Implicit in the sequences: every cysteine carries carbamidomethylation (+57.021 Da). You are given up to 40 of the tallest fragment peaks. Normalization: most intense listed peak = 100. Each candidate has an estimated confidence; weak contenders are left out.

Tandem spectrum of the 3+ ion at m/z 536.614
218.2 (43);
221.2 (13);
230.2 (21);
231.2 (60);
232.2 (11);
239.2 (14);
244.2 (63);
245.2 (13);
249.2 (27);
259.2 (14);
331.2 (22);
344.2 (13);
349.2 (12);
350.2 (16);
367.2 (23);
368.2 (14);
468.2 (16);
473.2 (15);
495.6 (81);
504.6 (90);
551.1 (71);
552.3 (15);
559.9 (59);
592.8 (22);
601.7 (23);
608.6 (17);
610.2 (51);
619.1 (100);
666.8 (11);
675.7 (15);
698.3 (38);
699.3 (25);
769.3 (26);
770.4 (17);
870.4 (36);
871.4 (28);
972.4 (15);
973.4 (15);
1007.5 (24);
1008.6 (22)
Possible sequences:
1. QDLFDELKTGSNLK - low
Interpreted peaks: y4^2 231.2 | b2 244.2 | y9^2 or b8^2 495.6 | b5 or y6 619.1

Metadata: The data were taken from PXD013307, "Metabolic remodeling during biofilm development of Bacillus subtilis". The biological source of the sample is Bacillus subtilis subsp. subtilis NCIB 3610 = ATCC 6051 = DSM 10. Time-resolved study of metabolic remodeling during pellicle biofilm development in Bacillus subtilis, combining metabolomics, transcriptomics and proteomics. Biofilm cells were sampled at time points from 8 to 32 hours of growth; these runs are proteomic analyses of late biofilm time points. Sample details: strain: NCIB 3610; material: pellicle biofilm cells; time: 32 h. Digested with trypsin. For these spectra the fragmentation method was HCD. MS2 resolution: low (0.5 m/z tolerance).